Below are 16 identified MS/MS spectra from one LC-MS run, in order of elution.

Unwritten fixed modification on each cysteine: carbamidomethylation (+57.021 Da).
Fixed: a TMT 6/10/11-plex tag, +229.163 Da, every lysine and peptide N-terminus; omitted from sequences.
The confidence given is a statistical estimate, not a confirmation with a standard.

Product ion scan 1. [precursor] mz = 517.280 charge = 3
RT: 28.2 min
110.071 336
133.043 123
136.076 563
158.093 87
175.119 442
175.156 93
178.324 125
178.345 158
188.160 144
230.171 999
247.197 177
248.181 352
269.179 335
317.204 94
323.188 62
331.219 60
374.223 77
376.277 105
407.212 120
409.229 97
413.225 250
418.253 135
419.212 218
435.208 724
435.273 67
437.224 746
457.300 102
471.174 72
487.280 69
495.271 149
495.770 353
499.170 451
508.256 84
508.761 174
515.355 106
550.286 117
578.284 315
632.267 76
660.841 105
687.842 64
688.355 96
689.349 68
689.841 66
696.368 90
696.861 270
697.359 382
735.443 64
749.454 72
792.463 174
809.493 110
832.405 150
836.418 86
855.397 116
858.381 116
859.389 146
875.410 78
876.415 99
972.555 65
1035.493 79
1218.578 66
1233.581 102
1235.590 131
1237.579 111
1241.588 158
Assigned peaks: [(175.119, "y_1 +R"), (809.493, "y_5"), (972.555, "y_6 +Y"), (317.204, "b_1 +S"), (418.253, "b_2 +T"), (578.284, "b_3 +C"), (855.397, "b_6 +YGG"), (688.355, "b_8++ +YK"), (158.093, "y_1-NH3"), (515.355, "y_2-NH3"), (735.443, "y_4-NH3"), (792.463, "y_5-NH3"), (550.286, "a_3"), (133.043, "immonium C(cam)"), (136.076, "immonium Y"), (230.171, "whole tag")]
Top candidate: STCYGGYKR (very strong)
Species: Homo sapiens

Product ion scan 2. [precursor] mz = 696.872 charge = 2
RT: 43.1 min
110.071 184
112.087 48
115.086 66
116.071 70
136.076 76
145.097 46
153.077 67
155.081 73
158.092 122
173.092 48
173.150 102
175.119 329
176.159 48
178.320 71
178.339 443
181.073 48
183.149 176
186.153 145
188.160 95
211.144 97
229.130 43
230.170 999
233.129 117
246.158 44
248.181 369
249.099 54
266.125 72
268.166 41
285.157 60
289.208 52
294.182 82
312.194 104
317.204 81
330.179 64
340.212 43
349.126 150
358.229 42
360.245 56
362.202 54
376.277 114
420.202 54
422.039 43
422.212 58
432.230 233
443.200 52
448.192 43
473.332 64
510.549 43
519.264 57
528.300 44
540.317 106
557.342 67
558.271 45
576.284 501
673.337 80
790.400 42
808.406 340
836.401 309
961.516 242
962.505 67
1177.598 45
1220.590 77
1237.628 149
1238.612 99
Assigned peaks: [(175.119, "y_1 +R"), (246.158, "y_2 +A"), (557.342, "y_5 +PLT"), (961.516, "y_9"), (317.204, "b_1 +S"), (432.230, "b_2 +D"), (519.264, "b_3 +S"), (576.284, "b_4 +G"), (673.337, "b_5 +P"), (836.401, "b_6 +Y"), (158.092, "y_1-NH3"), (229.130, "y_2-NH3"), (330.179, "y_3-NH3"), (540.317, "y_5-NH3"), (558.271, "b_4-H2O"), (289.208, "a_1"), (808.406, "a_6"), (294.182, "internal-PLT-H2O"), (312.194, "internal-PLT"), (112.087, "immonium R-NH3"), (136.076, "immonium Y"), (230.170, "whole tag")]
Top candidate: SDSGPYPLTAR (very strong)
Species: Homo sapiens

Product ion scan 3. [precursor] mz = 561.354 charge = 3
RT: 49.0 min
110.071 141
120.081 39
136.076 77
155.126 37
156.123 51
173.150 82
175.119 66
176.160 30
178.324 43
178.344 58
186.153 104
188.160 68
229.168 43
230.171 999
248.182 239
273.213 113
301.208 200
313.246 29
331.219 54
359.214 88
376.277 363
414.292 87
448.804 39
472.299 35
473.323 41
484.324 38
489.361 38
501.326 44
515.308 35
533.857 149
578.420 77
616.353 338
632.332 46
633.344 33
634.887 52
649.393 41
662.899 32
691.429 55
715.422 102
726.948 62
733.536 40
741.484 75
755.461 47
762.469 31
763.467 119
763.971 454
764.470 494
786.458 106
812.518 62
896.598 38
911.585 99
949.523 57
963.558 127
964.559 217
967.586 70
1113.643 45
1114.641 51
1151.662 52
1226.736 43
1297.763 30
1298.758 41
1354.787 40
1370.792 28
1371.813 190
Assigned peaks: [(376.277, "y_1 +K"), (733.536, "y_2 +K"), (896.598, "y_3 +Y"), (448.804, "y_3++"), (484.324, "y_4++ +A"), (533.857, "y_5++ +V"), (634.887, "y_7++ +SD"), (691.429, "y_8++ +L"), (301.208, "b_1 +A"), (414.292, "b_2 +L"), (501.326, "b_3 +S"), (616.353, "b_4 +D"), (715.422, "b_5 +V"), (786.458, "b_6 +A"), (949.523, "b_7 +Y"), (273.213, "a_1"), (136.076, "immonium Y"), (230.171, "whole tag")]
Top candidate: ALSDVAYKK (very strong)
Species: Homo sapiens

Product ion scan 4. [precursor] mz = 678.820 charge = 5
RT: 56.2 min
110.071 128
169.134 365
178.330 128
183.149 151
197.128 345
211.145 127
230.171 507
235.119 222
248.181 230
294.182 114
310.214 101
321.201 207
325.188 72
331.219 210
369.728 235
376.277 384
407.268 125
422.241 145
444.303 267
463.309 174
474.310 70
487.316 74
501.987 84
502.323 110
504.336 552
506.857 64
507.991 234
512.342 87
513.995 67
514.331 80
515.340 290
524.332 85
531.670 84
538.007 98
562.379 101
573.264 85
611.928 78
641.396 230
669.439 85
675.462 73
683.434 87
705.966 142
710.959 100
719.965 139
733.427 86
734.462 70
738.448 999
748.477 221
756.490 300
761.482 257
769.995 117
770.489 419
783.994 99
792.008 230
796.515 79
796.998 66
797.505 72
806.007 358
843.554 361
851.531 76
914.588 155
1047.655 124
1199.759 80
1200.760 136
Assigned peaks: [(376.277, "y_1 +K"), (504.336, "y_2 +Q"), (641.396, "y_3 +H"), (321.201, "y_3++"), (738.448, "y_4 +P"), (369.728, "y_4++"), (851.531, "y_5 +I"), (1047.655, "y_7 +PV"), (524.332, "y_7++"), (669.439, "b_8++"), (719.965, "b_9++ +T"), (770.489, "b_10++ +T"), (513.995, "b_10+++"), (806.007, "b_11++ +A"), (512.342, "b_5-NH3++"), (710.959, "b_9-H2O++"), (761.482, "b_10-H2O++"), (796.998, "b_11-H2O++"), (169.134, "internal-PV-CO"), (183.149, "internal-PI-CO"), (197.128, "internal-PV"), (211.145, "internal-PI"), (235.119, "internal-PH"), (294.182, "internal-PPV"), (310.214, "internal-LPV"), (325.188, "internal-PVQ"), (407.268, "internal-PLPV"), (422.241, "internal-PPVQ"), (110.071, "immonium H"), (230.171, "whole tag"), (514.331, "b_10+++ 13C"), (797.505, "b_11-H2O++ 13C")]
Top candidate: SKRPIPISTTAPPVQTPLPVIPHQK (strong)
Species: Homo sapiens
Likely interfering peptide: TIAPALVSK (2+, m/z 679.45): b_2 444.303, y_2 463.309, b_3 515.340, y_3 562.379, y_4 675.462, b_5 683.434, b_6 796.515, y_6 843.554, y_7 914.588

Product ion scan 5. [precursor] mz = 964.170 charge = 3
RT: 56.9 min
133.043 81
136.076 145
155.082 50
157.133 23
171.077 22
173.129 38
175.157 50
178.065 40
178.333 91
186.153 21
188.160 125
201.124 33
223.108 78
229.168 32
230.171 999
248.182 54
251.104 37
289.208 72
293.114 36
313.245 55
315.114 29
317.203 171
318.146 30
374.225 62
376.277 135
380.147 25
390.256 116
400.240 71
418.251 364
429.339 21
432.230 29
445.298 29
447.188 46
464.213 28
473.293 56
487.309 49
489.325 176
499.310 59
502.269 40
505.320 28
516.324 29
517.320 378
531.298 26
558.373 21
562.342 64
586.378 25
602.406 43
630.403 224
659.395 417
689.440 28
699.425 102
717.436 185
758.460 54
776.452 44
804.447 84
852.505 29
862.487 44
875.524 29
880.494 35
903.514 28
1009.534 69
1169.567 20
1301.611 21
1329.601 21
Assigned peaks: [(376.277, "y_1 +K"), (505.320, "y_2 +E"), (562.342, "y_3 +G"), (659.395, "y_4 +P"), (758.460, "y_5 +V"), (317.203, "b_1 +S"), (418.251, "b_2 +T"), (517.320, "b_3 +V"), (630.403, "b_4 +I"), (717.436, "b_5 +S"), (880.494, "b_6 +Y"), (1009.534, "b_7 +E"), (1169.567, "b_8 +C"), (1329.601, "b_9 +C"), (487.309, "y_2-H2O"), (400.240, "b_2-H2O"), (499.310, "b_3-H2O"), (699.425, "b_5-H2O"), (862.487, "b_6-H2O"), (289.208, "a_1"), (390.256, "a_2"), (489.325, "a_3"), (602.406, "a_4"), (689.440, "a_5"), (852.505, "a_6"), (1301.611, "a_9"), (155.082, "internal-PG"), (173.129, "internal-TV-CO"), (201.124, "internal-TV"), (223.108, "internal-SY-CO"), (251.104, "internal-SY"), (293.114, "internal-YE"), (315.114, "internal-CPG"), (318.146, "internal-PGY"), (380.147, "internal-SYE"), (447.188, "internal-PGYE"), (586.378, "internal-EKV"), (804.447, "internal-PGYEK"), (903.514, "internal-PGYEKV"), (133.043, "immonium C(cam)"), (136.076, "immonium Y"), (230.171, "whole tag")]
Top candidate: STVISYECCPGYEKVPGEK (very strong)
Species: Homo sapiens

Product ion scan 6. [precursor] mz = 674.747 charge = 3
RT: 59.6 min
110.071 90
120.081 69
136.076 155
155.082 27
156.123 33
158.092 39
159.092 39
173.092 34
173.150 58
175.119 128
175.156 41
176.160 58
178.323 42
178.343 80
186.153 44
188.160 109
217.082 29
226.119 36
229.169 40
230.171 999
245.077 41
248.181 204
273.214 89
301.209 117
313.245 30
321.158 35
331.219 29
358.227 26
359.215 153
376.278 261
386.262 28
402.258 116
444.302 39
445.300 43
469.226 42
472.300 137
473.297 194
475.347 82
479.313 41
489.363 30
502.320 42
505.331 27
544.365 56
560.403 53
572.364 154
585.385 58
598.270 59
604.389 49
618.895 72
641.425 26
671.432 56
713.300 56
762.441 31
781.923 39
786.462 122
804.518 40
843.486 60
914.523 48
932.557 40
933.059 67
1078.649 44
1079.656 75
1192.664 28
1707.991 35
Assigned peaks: [(376.278, "y_1 +K"), (475.347, "y_2 +V"), (604.389, "y_3 +E"), (618.895, "y_7++"), (301.209, "b_1 +A"), (402.258, "b_2 +T"), (473.297, "b_3 +A"), (572.364, "b_4 +V"), (671.432, "b_5 +V"), (786.462, "b_6 +D"), (843.486, "b_7 +G"), (914.523, "b_8 +A"), (273.214, "a_1"), (445.300, "a_3"), (544.365, "a_4"), (120.081, "immonium F"), (230.171, "whole tag")]
Top candidate: ATAVVDGAFKEVK (very strong)
Species: Homo sapiens

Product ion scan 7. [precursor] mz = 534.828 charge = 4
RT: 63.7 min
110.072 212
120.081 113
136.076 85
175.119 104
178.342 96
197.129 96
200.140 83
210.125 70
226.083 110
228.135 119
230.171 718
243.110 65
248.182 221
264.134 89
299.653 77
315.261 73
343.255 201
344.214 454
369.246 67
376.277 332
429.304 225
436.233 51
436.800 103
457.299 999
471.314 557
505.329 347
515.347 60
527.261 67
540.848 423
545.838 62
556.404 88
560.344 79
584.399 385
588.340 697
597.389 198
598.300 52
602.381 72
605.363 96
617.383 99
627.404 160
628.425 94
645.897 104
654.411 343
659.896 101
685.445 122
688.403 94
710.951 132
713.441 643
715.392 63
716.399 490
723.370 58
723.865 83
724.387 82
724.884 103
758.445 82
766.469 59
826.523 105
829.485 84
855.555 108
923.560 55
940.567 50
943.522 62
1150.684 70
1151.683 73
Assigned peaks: [(376.277, "y_1 +K"), (436.800, "y_5++"), (505.329, "y_6++ +H"), (540.848, "y_7++ +A"), (597.389, "y_8++ +L"), (654.411, "y_9++ +N"), (710.951, "y_10++ +L"), (344.214, "b_1 +N"), (457.299, "b_2 +L"), (588.340, "b_3 +M"), (716.399, "b_4 +Q"), (829.485, "b_5 +L"), (943.522, "b_6 +N"), (515.347, "y_2-NH3"), (645.897, "y_9-NH3++"), (766.469, "y_11-NH3++"), (429.304, "a_2"), (560.344, "a_3"), (688.403, "a_4"), (200.140, "internal-LN-CO"), (228.135, "internal-LN"), (436.233, "internal-NLAH"), (110.072, "immonium H"), (230.171, "whole tag")]
Top candidate: NLMQLNLAHNILRK (very strong)
Species: Homo sapiens

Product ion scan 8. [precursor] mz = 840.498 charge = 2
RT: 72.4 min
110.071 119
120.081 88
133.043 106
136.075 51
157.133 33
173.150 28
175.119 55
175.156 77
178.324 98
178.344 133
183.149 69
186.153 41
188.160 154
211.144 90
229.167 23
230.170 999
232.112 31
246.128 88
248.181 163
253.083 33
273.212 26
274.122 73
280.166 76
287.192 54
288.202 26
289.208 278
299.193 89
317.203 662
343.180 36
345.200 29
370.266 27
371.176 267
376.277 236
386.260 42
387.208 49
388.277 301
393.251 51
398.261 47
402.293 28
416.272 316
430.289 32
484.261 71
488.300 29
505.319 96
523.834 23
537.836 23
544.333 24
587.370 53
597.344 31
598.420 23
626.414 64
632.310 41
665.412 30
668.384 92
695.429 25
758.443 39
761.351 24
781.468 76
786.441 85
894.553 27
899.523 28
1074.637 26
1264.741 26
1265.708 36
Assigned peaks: [(376.277, "y_1 +K"), (505.319, "y_2 +E"), (668.384, "y_3 +Y"), (781.468, "y_4 +L"), (894.553, "y_5 +I"), (317.203, "b_1 +S"), (416.272, "b_2 +V"), (626.414, "b_4 +PL"), (786.441, "b_5 +C"), (899.523, "b_6 +I"), (398.261, "b_2-H2O"), (289.208, "a_1"), (388.277, "a_2"), (758.443, "a_5"), (371.176, "internal-PLC"), (387.208, "internal-LCI"), (484.261, "internal-PLCI"), (597.344, "internal-PLCIL"), (133.043, "immonium C(cam)"), (136.075, "immonium Y"), (230.170, "whole tag")]
Top candidate: SVPLCILYEK (very strong)
Species: Homo sapiens

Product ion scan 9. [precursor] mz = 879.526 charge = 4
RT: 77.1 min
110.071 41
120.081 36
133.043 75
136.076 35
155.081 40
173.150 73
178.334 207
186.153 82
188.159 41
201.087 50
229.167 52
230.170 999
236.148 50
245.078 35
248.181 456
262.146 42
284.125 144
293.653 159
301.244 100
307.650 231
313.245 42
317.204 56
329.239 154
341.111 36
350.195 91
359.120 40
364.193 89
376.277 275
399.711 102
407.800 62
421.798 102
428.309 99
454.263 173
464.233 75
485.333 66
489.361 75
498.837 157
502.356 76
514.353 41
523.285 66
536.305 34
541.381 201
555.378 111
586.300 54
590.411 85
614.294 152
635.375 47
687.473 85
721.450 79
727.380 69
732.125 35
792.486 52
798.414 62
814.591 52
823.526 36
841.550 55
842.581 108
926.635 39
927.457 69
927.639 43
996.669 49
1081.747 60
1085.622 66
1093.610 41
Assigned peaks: [(376.277, "y_1 +K"), (489.361, "y_2 +L"), (590.411, "y_3 +T"), (721.450, "y_4 +M"), (792.486, "y_5 +A"), (1093.610, "y_8 +TAE"), (329.239, "b_1 +V"), (428.309, "b_2 +V"), (485.333, "b_3 +G"), (842.581, "b_4 +K"), (421.798, "b_4++"), (996.669, "b_6 +PG"), (498.837, "b_6++"), (555.378, "b_7++ +I"), (732.125, "b_15+++"), (301.244, "a_1"), (814.591, "a_4"), (514.353, "internal-VGK"), (823.526, "internal-PTGPIK"), (120.081, "immonium F"), (230.170, "whole tag")]
Top candidate: VVGKPGIPTGPIKFDEVTAEAMTLK (very strong)
Species: Homo sapiens

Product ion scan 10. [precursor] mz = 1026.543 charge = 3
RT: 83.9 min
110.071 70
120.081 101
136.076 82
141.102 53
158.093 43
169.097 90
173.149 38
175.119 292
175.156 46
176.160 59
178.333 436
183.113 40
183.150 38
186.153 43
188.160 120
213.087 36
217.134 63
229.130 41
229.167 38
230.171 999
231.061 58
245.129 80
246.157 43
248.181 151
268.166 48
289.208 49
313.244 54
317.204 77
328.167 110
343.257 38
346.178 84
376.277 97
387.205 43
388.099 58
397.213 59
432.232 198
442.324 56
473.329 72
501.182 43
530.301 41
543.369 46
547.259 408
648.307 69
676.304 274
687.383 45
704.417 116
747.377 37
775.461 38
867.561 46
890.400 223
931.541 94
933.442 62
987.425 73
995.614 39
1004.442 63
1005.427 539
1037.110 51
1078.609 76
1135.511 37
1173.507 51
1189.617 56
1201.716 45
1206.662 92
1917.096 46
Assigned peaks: [(175.119, "y_1 +R"), (246.157, "y_2 +A"), (704.417, "y_6"), (931.541, "y_9 +GVA"), (1078.609, "y_10 +F"), (1206.662, "y_11 +Q"), (1037.110, "y_17++"), (317.204, "b_1 +S"), (432.232, "b_2 +D"), (547.259, "b_3 +D"), (676.304, "b_4 +E"), (890.400, "b_6 +VD"), (1005.427, "b_7 +D"), (1173.507, "b_9 +PA"), (158.093, "y_1-NH3"), (229.130, "y_2-NH3"), (687.383, "y_6-NH3"), (987.425, "b_7-H2O"), (289.208, "a_1"), (648.307, "a_4"), (141.102, "internal-PA-CO"), (169.097, "internal-PA"), (213.087, "internal-DP"), (217.134, "internal-PF-CO"), (231.061, "internal-DD"), (245.129, "internal-PF"), (268.166, "internal-PAV"), (328.167, "internal-PFT-H2O"), (346.178, "internal-PFT"), (397.213, "internal-PAVE"), (530.301, "internal-PFTIA"), (867.561, "internal-PAVELK"), (120.081, "immonium F"), (230.171, "whole tag")]
Top candidate: SDDEVDDPAVELKQFGVAPFTIAR (very strong)
Species: Homo sapiens

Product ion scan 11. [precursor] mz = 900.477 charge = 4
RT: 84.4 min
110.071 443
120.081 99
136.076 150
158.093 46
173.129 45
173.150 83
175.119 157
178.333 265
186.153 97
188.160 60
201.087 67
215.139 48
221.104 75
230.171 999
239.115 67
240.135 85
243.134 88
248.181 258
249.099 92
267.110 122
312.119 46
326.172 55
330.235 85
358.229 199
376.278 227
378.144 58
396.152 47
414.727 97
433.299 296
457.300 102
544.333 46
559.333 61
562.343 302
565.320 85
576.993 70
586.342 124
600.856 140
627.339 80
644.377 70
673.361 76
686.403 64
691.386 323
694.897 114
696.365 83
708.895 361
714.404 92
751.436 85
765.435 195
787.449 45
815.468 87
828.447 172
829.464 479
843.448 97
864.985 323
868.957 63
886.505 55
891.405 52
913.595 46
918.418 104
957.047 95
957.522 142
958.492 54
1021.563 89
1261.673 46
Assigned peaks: [(376.278, "y_1 +K"), (433.299, "y_2 +G"), (562.343, "y_3 +E"), (691.386, "y_4 +E"), (828.447, "y_5 +H"), (414.727, "y_5++"), (358.229, "b_1 +Q"), (457.300, "b_2 +V"), (586.342, "b_3 +E"), (714.404, "b_4 +Q"), (843.448, "b_5 +E"), (600.856, "b_6++ +K"), (644.377, "b_7++ +S"), (708.895, "b_8++ +E"), (765.435, "b_9++ +L"), (829.464, "b_10++ +Q"), (864.985, "b_11++ +A"), (957.047, "b_13++ +AL"), (1021.563, "b_14++ +E"), (544.333, "y_3-H2O"), (330.235, "a_1"), (686.403, "a_4"), (201.087, "internal-EA"), (215.139, "internal-EL-CO"), (239.115, "internal-EH-CO"), (243.134, "internal-EL"), (249.099, "internal-EH-H2O"), (267.110, "internal-EH"), (378.144, "internal-EHE-H2O"), (396.152, "internal-EHE"), (110.071, "immonium H"), (230.171, "whole tag")]
Top candidate: QVEQEKSELQAALEEAEASLEHEEGK (very strong)
Species: Homo sapiens

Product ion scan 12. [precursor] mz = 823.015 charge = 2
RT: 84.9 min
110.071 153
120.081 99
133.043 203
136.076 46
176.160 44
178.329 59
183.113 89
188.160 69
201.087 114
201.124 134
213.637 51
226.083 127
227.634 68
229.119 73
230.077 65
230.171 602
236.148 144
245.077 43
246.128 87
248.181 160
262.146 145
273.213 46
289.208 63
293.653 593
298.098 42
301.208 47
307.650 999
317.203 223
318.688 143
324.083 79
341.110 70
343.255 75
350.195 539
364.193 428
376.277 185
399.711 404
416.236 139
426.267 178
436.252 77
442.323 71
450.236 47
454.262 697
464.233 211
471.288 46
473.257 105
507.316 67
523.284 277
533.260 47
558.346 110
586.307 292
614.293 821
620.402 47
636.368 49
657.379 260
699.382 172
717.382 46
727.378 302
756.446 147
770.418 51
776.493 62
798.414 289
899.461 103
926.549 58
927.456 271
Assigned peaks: [(376.277, "y_1 +K"), (507.316, "y_2 +M"), (620.402, "y_3 +L"), (776.493, "y_5 +GV"), (301.208, "b_1 +A"), (416.236, "b_2 +D"), (473.257, "b_3 +G"), (657.379, "b_5 +LA"), (756.446, "b_6 +V"), (926.549, "b_8 +IG"), (273.213, "a_1"), (230.171, "whole tag")]
Top candidate: ADGLAVIGVLMK (strong)
Species: Homo sapiens

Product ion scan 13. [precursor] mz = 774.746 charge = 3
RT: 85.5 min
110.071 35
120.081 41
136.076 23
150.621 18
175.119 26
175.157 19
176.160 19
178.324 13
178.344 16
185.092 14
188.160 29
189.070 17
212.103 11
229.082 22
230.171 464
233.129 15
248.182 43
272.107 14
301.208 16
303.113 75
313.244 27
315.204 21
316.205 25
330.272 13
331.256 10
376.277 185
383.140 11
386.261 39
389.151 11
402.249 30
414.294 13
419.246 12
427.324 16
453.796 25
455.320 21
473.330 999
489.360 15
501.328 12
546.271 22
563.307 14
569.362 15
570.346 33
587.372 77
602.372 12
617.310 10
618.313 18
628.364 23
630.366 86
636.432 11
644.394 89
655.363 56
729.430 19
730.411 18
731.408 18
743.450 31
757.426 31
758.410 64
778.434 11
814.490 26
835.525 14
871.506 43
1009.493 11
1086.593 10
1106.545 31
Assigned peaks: [(175.119, "y_1 +R"), (402.249, "y_3 +QV"), (731.408, "y_6 +TLD"), (1009.493, "y_8 +YD"), (1106.545, "y_9 +P"), (301.208, "b_1 +A"), (414.294, "b_2 +L"), (501.328, "b_3 +S"), (630.366, "b_4 +E"), (743.450, "b_5 +I"), (814.490, "b_6 +A"), (871.506, "b_7 +G"), (473.330, "a_3"), (602.372, "a_4"), (189.070, "internal-GM"), (136.076, "immonium Y"), (230.171, "whole tag")]
Top candidate: ALSEIAGMTLPYDTLDQVR (very strong)
Species: Homo sapiens

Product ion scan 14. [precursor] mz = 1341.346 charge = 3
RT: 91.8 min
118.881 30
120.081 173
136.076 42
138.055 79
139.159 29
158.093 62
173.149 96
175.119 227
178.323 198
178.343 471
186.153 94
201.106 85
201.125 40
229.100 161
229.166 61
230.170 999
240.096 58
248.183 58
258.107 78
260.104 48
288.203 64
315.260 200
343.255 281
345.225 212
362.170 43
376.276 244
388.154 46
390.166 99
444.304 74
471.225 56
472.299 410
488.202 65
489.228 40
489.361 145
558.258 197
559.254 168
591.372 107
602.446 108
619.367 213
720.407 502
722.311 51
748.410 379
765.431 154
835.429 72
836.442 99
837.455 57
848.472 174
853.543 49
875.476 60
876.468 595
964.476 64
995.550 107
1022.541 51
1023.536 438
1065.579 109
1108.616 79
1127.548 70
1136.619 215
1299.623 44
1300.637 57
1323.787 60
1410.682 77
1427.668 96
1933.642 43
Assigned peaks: [(175.119, "y_1 +R"), (288.203, "y_2 +L"), (345.225, "y_3 +G"), (720.407, "y_6 +FVE"), (835.429, "y_7 +D"), (964.476, "y_8 +E"), (1127.548, "y_9 +Y"), (1299.623, "y_11 +AT"), (343.255, "b_1 +I"), (472.299, "b_2 +E"), (619.367, "b_3 +F"), (748.410, "b_4 +E"), (876.468, "b_5 +Q"), (1023.536, "b_6 +F"), (1136.619, "b_7 +L"), (158.093, "y_1-NH3"), (315.260, "a_1"), (444.304, "a_2"), (591.372, "a_3"), (848.472, "a_5"), (201.106, "internal-PM-CO"), (201.125, "internal-IS"), (229.100, "internal-PM"), (240.096, "internal-EQ-H2O"), (258.107, "internal-EQ"), (260.104, "internal-MQ"), (362.170, "internal-DFV"), (488.202, "internal-PMMQ"), (120.081, "immonium F"), (136.076, "immonium Y"), (230.170, "whole tag"), (1300.637, "y_11 13C")]
Top candidate: IEFEQFLPMMQAISNNKDQATYEDFVEGLR (very strong)
Species: Homo sapiens

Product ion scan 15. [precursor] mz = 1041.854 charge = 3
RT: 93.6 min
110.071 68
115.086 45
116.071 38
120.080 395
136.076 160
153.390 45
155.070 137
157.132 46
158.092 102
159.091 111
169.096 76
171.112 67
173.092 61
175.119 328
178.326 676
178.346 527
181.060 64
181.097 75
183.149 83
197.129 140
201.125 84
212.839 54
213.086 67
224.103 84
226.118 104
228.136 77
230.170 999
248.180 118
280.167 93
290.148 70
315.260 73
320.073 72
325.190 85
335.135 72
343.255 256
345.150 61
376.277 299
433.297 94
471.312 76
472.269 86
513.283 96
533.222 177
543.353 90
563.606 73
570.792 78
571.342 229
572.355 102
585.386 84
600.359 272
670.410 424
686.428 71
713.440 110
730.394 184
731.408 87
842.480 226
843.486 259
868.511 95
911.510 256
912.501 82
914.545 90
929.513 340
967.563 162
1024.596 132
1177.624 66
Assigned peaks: [(175.119, "y_1 +R"), (290.148, "y_2 +D"), (343.255, "b_1 +L"), (471.312, "b_2 +Q"), (600.359, "b_3 +E"), (713.440, "b_4 +L"), (842.480, "b_5 +E"), (929.513, "b_6 +S"), (158.092, "y_1-NH3"), (911.510, "b_6-H2O"), (1024.596, "b_7-H2O"), (315.260, "a_1"), (572.355, "a_3"), (120.080, "immonium F"), (230.170, "whole tag")]
Top candidate: LQELESLIANLGTGDEMVTDQAFEDR (strong)
Species: Homo sapiens

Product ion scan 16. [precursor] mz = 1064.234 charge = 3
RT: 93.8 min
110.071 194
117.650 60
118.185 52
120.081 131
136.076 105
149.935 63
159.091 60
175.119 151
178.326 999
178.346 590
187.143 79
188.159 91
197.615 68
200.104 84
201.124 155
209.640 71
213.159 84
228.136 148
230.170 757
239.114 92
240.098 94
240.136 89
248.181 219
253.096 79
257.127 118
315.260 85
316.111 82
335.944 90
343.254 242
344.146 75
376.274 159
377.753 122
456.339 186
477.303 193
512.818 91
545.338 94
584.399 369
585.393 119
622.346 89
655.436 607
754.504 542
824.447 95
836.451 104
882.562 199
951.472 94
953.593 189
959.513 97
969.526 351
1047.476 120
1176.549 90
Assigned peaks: [(175.119, "y_1 +R"), (545.338, "y_5"), (969.526, "y_8 +HTW"), (343.254, "b_1 +I"), (456.339, "b_2 +L"), (584.399, "b_3 +Q"), (655.436, "b_4 +A"), (754.504, "b_5 +V"), (882.562, "b_6 +Q"), (953.593, "b_7 +A"), (315.260, "a_1"), (200.104, "internal-AAG"), (257.127, "internal-AGQ"), (110.071, "immonium H"), (159.091, "immonium W"), (230.170, "whole tag")]
Top candidate: ILQAVQAAEDAAGQALQQADHTWATVVR (strong)
Species: Homo sapiens

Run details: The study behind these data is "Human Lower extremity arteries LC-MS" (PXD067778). Biological source: Homo sapiens. The study screens proteins in lower extremity arteries from patients with type 2 diabetes and from non-diabetic controls to find therapeutic targets for diabetic vascular complications. Three diabetic and three control artery samples, obtained at amputation, were labelled with a 6-plex TMT and measured together in repeated injections. Recorded for this sample: material: lower extremity artery. The proteins underwent trypsin digestion. MS2 spectra: HCD, acquired on TripleTOF 5600.